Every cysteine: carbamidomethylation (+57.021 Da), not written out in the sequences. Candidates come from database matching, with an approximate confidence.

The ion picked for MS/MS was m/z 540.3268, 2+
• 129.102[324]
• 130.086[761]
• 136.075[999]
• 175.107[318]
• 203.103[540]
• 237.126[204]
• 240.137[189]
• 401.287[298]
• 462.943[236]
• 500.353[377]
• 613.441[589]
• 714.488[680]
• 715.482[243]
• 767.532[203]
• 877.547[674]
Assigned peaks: 401.287 -> y(3) +LLR, 500.353 -> y(4) +V, 613.441 -> y(5) +L, 714.488 -> y(6) +T, 877.547 -> y(7) +Y, 203.103 -> b(2) +TT, 175.107 -> a(2), 136.075 -> imm(Y)
Best candidate: TTYTLVLLR (firm)
Precursor mass error: +0.4 ppm
Share of listed intensity explained: 67%
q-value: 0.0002

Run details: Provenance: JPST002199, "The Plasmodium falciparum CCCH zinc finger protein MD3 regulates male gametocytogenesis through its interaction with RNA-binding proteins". The study asks how the CCCH zinc finger protein MD3 controls male gametocyte development in Plasmodium falciparum. Proximity labelling (BioID) of MD3 in gametocytes, followed by mass spectrometry of the biotinylated proteins, was used to map its interaction network. enzyme=trypsin. Note that fragmentation was by HCD.